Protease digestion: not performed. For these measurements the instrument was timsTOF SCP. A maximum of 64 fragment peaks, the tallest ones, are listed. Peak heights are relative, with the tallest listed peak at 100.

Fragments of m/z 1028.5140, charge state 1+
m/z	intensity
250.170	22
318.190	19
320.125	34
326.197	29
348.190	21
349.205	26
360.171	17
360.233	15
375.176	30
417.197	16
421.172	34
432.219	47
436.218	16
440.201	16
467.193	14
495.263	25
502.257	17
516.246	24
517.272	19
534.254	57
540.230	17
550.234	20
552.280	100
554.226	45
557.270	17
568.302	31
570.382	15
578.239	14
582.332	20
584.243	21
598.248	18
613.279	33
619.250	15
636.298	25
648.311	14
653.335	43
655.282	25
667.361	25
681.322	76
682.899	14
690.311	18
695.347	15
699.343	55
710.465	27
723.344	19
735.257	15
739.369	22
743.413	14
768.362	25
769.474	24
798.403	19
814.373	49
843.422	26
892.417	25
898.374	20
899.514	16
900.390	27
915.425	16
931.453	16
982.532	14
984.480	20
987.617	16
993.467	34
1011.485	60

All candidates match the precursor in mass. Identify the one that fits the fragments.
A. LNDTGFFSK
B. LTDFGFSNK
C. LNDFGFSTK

B, LTDFGFSNK. In terms of matched b and y ions, the counts are 2 for A, 9 for B and 1 for C.

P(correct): 99%
Matched peaks: 320.125 = internal DFG | 348.190 = y3 | 421.172 = internal TDFG | 467.193 = internal DFGF | 495.263 = y4 | 516.246 = b5-H2O | 534.254 = b5 | 552.280 = y5 | 653.335 = a6 | 681.322 = b6 | 699.343 = y6 | 768.362 = b7 | 814.373 = y7 | 898.374 = y8-NH3 | 915.425 = y8 | 1011.485 = parent-NH3